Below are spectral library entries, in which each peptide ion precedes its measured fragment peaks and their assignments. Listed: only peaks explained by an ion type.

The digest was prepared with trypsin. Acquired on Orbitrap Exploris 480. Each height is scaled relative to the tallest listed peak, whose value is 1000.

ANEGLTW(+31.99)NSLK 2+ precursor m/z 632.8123
129.102 <693> <y_1-H2O> | 130.086 <253> <y_1-NH3> | 147.112 <540> <y_1> | 158.092 <179> <a_2> | 169.061 <517> <b_2-NH3> | 186.087 <814> <b_2> | 298.103 <161> <b_3-NH3> | 461.275 <216> <y_4> |
662.314 <168> <y_5-NH3> | 679.336 <210> <y_5> | 780.388 <1000> <y_6> | 950.492 <811> <y_8> | 1079.533 <326> <y_9>
Conf.: 90%